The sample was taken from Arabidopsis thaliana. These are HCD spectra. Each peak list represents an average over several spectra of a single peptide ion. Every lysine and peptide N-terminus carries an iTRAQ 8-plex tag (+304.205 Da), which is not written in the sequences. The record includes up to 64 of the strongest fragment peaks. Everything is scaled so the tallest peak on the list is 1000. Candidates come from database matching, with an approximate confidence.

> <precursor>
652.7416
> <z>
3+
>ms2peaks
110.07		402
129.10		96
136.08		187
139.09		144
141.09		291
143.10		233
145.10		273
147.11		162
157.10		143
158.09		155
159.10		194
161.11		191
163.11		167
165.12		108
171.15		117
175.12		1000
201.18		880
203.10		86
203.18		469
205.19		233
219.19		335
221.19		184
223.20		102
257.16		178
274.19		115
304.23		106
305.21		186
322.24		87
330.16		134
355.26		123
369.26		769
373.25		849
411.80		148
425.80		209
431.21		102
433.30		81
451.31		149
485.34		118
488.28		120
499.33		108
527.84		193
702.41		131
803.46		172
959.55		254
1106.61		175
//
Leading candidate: KLFGVTTLDVVR
Probability correct: 99%
Intensity explained: 49%
Bonds covered: 10 of 11
Explained peaks:
| m/z | ion |
|---|---|
| 129.10 | int GV-CO |
| 157.10 | int GV |
| 158.09 | y1-NH3 |
| 175.12 | y1 |
| 203.10 | int TT |
| 257.16 | y2-NH3 |
| 274.19 | y2 |
| 305.21 | intact tag |
| 330.16 | int TLD |
| 369.26 | b1++ |
| 373.25 | y3 |
| 425.80 | b2++ |
| 431.21 | int TTLD |
| 488.28 | y4 |
| 499.33 | b3++ |
| 527.84 | b4++ |
| 702.41 | y6 |
| 803.46 | y7 |
| 959.55 | y9 |
| 1106.61 | y10 |